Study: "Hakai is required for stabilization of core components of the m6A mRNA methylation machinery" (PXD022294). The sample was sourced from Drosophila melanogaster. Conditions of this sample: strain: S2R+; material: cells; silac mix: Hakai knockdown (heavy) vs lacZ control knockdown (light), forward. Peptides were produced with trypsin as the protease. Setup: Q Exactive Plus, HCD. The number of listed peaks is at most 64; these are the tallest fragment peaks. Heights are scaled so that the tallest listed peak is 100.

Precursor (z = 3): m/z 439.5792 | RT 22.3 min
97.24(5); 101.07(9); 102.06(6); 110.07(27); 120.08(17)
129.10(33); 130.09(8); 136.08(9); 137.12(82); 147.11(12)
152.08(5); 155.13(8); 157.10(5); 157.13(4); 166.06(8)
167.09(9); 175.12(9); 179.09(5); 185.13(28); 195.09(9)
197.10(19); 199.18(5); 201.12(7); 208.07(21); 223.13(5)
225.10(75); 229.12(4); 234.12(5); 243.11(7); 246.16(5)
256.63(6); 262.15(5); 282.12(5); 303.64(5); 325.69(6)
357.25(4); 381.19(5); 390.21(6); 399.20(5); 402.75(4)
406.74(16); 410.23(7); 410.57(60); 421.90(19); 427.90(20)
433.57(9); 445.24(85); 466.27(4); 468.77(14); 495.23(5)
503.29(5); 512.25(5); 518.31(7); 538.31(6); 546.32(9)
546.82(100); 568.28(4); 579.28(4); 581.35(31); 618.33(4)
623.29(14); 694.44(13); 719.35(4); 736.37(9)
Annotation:
101.07	imm. Q
110.07	imm. H
129.10	internal GV-28
136.08	imm. Y
157.10	internal GV
167.09	internal HG-28
185.13	y1
195.09	internal HG
197.10	a2
223.13	y3(2+)
225.10	b2
243.11	internal NQ
282.12	b3
303.64	b6-17(2+)
381.19	b4
399.20	internal GVNQ
410.57	y10(3+)
433.57	precursor-18(3+)
445.24	y3
468.77	y7(2+)
495.23	b5
518.31	y8(2+)
538.31	y9-17(2+)
546.82	y9(2+)
581.35	y4
623.29	b6
694.44	y5
719.35	b7-17
736.37	b7
Peptide call: SHGVNQLK[+8.0142]PYR[+10.0083], probability 99%
Mods: a heavy SILAC label on K8 and a heavy SILAC label on R11; Elemental formula: C45[13C]12H91N13[15N]6O16; Monoisotopic mass: 1315.7116 Da; Share of listed intensity explained: 64%; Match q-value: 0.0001; From protein: Large ribosomal subunit protein eL15 (RpL15, O17445); Position in protein: 86-96; Taxon: Drosophila melanogaster; Precursor neutral mass: 1315.716 Da; Order taken from the database: P9-Y10